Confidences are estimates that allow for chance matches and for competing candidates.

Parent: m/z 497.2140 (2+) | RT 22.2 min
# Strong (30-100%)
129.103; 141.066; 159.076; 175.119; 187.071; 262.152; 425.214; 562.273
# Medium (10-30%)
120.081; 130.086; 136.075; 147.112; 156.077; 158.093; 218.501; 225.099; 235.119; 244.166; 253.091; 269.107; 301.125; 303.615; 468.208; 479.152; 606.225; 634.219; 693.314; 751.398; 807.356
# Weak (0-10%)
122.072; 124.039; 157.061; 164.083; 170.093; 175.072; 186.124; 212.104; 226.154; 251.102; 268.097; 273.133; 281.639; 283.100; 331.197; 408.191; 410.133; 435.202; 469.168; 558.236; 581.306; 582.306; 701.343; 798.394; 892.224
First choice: GENMHYSR (0.99)
Mods: none; Theoretical neutral mass: 992.4134 Da; Precursor error: +0.0 ppm; Matched intensity: 42%; Measured neutral mass: 992.413 Da
Marked peaks: Y immonium = 136.075, y1-NH3 = 158.093, a2 = 159.076, y1 = 175.119, b2 = 187.071, int(YS) = 251.102, y2 = 262.152, int(MH) = 269.107, y4++ = 281.639, b3-H2O = 283.100, y3-NH3 = 408.191, y3 = 425.214, y4 = 562.273, y5 = 693.314, y6 = 807.356

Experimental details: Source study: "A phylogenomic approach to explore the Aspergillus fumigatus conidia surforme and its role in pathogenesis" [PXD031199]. Experimental condition: material: conidial surface peptides (trypsin shaving); medium: potato dextrose agar. The proteins were cleaved with trypsin. Instrument = Q Exactive HF.